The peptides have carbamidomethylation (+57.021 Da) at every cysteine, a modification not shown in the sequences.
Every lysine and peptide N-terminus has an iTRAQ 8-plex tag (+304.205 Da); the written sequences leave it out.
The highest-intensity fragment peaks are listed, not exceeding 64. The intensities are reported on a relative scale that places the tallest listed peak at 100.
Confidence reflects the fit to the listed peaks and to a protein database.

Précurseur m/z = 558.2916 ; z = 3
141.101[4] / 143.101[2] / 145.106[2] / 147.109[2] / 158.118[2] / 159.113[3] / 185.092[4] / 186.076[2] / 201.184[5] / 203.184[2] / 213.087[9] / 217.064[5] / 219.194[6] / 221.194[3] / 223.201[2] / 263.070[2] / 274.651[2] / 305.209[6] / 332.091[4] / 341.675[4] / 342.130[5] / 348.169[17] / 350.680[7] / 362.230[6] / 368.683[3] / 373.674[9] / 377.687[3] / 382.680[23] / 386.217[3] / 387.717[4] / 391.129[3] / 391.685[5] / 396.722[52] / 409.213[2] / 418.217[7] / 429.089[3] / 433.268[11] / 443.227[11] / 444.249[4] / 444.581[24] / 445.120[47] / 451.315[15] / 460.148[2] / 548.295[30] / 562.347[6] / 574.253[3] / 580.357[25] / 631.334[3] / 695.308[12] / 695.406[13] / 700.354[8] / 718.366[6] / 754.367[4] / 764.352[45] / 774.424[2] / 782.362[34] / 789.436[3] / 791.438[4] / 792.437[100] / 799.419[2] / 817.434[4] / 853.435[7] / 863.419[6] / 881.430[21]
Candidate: GADM(+15.99)SVPDEK
Estimated confidence: 99%
Chemical formula: C56[13C]14H117N17[15N]2O25S
Calculated mass: 1671.8599 Da
Share of listed intensity explained: 60%
Backbone bonds with an ion: 7 of 9
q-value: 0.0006
Neutral mass: 1671.853 Da
Order not fixed by the main ion series: M4-S5, P7-D8
Annotation: 185.092 internal PD-CO | 213.087 internal PD | 263.070 internal DM(+15.99) | 305.209 intact tag | 342.130 internal PDE | 362.230 b(1) | 387.717 y(4)-H2O++ | 396.722 y(4)++ | 433.268 b(2) | 451.315 y(1) | 548.295 b(3) | 562.347 y(2)-H2O | 580.357 y(2) | 631.334 b(4)-CH4SO | 718.366 b(5)-CH4SO | 754.367 a(5) | 764.352 b(5)-H2O | 774.424 y(4)-H2O | 782.362 b(5) | 792.437 y(4) | 817.434 b(6)-CH4SO | 853.435 a(6) | 863.419 b(6)-H2O | 881.430 b(6)

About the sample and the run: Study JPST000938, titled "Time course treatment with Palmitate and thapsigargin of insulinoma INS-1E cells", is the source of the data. The sample was obtained from Rattus rattus. Enzymatic digestion was performed using trypsin. Which instrument and fragmentation? LTQ Orbitrap Velos and HCD.